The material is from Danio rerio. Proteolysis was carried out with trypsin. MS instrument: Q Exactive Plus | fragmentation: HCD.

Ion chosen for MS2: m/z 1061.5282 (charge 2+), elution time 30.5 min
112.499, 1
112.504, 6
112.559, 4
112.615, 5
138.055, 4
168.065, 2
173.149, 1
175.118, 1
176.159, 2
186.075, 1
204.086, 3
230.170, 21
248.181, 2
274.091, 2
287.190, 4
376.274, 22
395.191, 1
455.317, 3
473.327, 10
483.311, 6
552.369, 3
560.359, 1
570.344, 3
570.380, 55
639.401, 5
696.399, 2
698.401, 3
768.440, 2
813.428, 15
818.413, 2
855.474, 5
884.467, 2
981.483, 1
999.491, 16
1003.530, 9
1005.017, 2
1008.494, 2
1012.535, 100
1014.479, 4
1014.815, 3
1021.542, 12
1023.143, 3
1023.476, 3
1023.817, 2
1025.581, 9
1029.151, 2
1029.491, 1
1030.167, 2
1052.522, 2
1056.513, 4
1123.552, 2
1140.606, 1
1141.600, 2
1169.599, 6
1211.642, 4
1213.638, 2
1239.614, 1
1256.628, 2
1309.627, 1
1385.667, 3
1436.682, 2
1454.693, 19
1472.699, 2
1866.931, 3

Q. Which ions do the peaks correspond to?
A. 376.274 is y1 +K(tmt), 473.327 is y2 +P, 570.380 is y3 +P, 1123.552 is y8, 1309.627 is y10 +AD, 287.190 is b1 +(tmt)-G, 483.311 is b3 +PV, 570.344 is b4 +S, 698.401 is b5 +Q, 813.428 is b6 +D, 884.467 is b7 +A, 999.491 is b8 +D, 1056.513 is b9 +G, 1169.599 is b10 +I, 1256.628 is b11 +S, 1385.667 is b12 +E, 552.369 is y3-H2O, 639.401 is y4-H3PO4, 768.440 is y5-H3PO4, 855.474 is y6-H3PO4, 1025.581 is y8-H3PO4, 1140.606 is y9-H3PO4, 1211.642 is y10-H3PO4, 981.483 is b8-H2O, 1454.693 is b13-H3PO4, 455.317 is a3, 1141.600 is a10, 1012.535 is precursor-H3PO4++, 1052.522 is precursor-H2O++, 230.170 is cleaved tag

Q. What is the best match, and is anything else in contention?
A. {"(tmt)-GPVSQDADGISES(ph)PPK(tmt)": 0.99}

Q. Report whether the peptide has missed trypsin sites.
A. None.

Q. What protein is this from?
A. PH_BCR_vertebrate and RhoGAP_Bcr domain-containing protein isoform X1 (si:dkey-91m11.5, A0AC58G7I7), residues 165 to 180.

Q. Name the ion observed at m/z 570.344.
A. The peak at m/z 570.344 is b4: the first 4 residues (GPVS), charge 1+.